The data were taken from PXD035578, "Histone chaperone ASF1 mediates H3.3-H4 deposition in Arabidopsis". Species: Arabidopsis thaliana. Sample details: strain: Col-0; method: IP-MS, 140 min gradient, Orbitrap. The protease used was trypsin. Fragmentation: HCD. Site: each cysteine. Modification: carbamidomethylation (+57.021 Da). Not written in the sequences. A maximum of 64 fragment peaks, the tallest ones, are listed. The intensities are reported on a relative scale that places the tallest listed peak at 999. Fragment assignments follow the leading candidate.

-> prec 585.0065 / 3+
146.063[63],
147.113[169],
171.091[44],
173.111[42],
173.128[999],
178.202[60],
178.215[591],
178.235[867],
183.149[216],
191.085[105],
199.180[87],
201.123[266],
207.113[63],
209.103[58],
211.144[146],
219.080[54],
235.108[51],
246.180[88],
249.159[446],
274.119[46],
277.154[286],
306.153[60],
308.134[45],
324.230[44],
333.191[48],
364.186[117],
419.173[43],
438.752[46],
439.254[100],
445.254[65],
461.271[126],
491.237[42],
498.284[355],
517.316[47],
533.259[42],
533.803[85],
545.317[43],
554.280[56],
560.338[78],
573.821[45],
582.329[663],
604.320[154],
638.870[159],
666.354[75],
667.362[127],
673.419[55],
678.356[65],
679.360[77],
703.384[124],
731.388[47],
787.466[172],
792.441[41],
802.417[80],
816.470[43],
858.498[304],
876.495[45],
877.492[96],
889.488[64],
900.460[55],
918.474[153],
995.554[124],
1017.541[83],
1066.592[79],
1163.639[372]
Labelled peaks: 147.113 y1, 246.180 y2, 461.271 y4, 560.338 y5, 673.419 y6, 787.466 y7, 858.498 y8, 995.554 y9, 498.284 y9²⁺, 1066.592 y10, 533.803 y10²⁺, 582.329 y11²⁺, 638.870 y12²⁺, 201.123 b2, 364.186 b3, 573.821 y11-NH3²⁺, 877.492 b8-H2O, 173.128 a2, 183.149 internal IP-CO, 209.103 internal AH, 211.144 internal IP, 249.159 internal LY-CO, 277.154 internal LY, 306.153 internal PAH, 324.230 internal IIP, 491.237 internal PAHAN, 604.320 internal PAHANL
Proposed peptide: SLYIIPAHANLVSQVK, probability 99%
Chemical formula: C81H133N21O22
Mass error: +2.4 ppm
Bonds covered: 13 of 15
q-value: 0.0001
Residues the ladder does not order: S1-L2, S13-Q14